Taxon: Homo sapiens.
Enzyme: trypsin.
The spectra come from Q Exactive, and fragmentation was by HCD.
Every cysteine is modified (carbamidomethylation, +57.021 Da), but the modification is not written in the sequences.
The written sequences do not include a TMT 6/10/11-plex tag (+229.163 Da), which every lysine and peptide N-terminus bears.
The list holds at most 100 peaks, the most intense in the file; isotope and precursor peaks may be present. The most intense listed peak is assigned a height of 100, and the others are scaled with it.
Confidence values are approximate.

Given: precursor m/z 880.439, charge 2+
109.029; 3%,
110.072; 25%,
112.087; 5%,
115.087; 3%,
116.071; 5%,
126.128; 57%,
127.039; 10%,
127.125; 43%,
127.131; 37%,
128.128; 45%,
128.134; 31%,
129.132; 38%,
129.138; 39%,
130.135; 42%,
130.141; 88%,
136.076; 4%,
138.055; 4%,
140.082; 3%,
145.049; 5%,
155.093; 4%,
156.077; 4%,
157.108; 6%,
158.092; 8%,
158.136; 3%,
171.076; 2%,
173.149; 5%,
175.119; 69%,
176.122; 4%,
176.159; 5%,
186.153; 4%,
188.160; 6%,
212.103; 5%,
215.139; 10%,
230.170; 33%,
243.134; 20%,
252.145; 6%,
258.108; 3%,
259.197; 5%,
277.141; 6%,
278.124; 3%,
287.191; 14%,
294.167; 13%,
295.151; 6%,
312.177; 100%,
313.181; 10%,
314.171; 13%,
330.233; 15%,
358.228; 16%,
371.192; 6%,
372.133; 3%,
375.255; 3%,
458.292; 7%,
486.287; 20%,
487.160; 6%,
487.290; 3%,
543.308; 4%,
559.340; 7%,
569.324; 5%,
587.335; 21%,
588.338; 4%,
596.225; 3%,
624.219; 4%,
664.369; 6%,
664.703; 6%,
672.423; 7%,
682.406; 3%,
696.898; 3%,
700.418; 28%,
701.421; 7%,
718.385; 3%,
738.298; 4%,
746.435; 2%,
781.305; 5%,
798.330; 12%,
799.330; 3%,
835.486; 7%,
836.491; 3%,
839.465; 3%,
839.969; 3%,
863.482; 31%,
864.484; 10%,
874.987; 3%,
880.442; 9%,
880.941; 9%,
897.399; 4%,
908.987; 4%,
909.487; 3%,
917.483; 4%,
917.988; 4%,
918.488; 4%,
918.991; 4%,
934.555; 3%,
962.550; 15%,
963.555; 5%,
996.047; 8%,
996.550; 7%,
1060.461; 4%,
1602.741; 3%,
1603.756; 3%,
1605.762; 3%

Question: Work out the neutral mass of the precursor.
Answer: 1758.863 Da, obtained as 2 × (m/z − 1.00728).

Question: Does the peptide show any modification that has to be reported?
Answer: No, none.

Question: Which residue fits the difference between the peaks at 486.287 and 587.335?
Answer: gap=101.048; residue=threonine (T); residue mass=101.048

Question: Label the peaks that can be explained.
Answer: 312.177 y2, 130.141 reporter ion, 175.119 y1, 126.128 reporter ion, 128.128 reporter ion, 127.125 reporter ion, 130.135 reporter ion, 129.138 reporter ion, 129.132 reporter ion, 127.131 reporter ion, 230.170 cleaved tag, 863.482 b6, 128.134 reporter ion, 700.418 b5, 110.072 immonium H, 587.335 b4, 486.287 b3, 358.228 b2, 330.233 a2, 962.550 b7, 287.191 b1, 294.167 y2-H2O, 798.330 y6, 215.139 int. TL, 864.484 b6 isotope, 313.181 y2 isotope, 880.941 p²⁺ isotope, 880.442 p²⁺, 158.092 y1-NH3, 458.292 a3, 672.423 a5, 835.486 a6, 701.421 b5 isotope, 559.340 a4, 295.151 y2-NH3, 487.160 int. PNCD, 157.108 y1-H2O, 781.305 y6-NH3, 112.087 immonium R-NH3, 212.103 int. PN, 569.324 b4-H2O, 259.197 a1, 963.555 b7 isotope, 136.076 immonium Y, 624.219 int. PNCDH, 588.338 b4 isotope, 897.399 y7, 176.122 y1 isotope, 1060.461 y8, 682.406 b5-H2O, 934.555 a7, 799.330 y6 isotope, 836.491 a6 isotope, 487.290 b3 isotope, 372.133 int. PNC

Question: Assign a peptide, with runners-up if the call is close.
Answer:
1. GAQTLYVPNCDHR - 99%

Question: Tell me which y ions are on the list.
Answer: y1, y2, y6, y7 and y8.

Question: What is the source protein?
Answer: Insulin-like growth factor-binding protein 6 (IGFBP6, P24592), residues 181 to 193.